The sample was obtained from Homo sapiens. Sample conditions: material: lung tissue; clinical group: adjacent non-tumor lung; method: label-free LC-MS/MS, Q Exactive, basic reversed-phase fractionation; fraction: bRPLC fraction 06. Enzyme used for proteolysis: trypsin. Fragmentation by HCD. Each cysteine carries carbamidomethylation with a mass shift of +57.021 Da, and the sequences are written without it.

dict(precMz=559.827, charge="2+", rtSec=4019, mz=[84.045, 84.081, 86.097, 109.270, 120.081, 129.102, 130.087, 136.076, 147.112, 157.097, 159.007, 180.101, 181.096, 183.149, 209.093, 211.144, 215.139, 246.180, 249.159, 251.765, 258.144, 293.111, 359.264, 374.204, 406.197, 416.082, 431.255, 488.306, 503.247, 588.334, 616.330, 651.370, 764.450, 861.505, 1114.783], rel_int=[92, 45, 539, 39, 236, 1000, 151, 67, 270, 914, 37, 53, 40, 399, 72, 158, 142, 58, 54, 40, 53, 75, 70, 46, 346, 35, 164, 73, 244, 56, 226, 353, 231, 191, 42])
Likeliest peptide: [Carbamyl]-LTPLYELVK
Assignment confidence: secure
Chemical formula: C53H87N11O15; Theoretical neutral mass: 1117.6383 Da; Intensity explained: 87%; Protein: Complement component C7 (C7, P10643); Organism: Homo sapiens; Neutral mass: 1117.639 Da
Ions assigned: E-H2O immonium = 84.045; K-NH3 immonium = 84.081; L/I immonium = 86.097; a1 = 129.102; y1-NH3 = 130.087; Y immonium = 136.076; y1 = 147.112; b1 = 157.097; internal PL-CO = 183.149; internal PL = 211.144; y2 = 246.180; b2 = 258.144; internal YE = 293.111; y3 = 359.264; internal PLY = 374.204; internal LYE = 406.197; y7²⁺ = 431.255; y4 = 488.306; internal PLYE = 503.247; internal PLYEL = 616.330; y5 = 651.370; y6 = 764.450; y7 = 861.505